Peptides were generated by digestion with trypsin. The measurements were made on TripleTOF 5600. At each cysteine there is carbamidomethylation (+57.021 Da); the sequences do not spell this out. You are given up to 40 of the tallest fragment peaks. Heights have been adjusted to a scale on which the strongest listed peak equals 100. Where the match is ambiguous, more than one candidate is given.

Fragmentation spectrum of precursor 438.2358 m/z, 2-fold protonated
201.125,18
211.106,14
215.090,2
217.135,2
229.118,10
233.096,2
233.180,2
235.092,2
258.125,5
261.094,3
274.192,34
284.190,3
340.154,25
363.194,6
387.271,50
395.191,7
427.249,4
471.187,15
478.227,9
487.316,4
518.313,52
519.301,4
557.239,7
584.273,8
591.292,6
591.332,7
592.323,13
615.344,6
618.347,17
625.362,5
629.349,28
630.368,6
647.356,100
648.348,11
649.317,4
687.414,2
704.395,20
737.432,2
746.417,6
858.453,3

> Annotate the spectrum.
274.192  y2 +VR
387.271  y3 +L
518.313  y4 +M
647.356  y5 +E
746.417  y6 +V
229.118  b2 +EV
629.349  y5-H2O
211.106  b2-H2O
340.154  b3-H2O
471.187  b4-H2O
584.273  b5-H2O
201.125  a2

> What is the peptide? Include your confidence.
EVEMLVR
Probability: 0.99

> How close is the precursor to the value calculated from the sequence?
The calculated value is m/z 438.2364, and the resulting error is -1.4 ppm.

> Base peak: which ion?
Identity of m/z 647.356: y5 - the last 5 residues (EMLVR), charge 1+.

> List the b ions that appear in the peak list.
b2.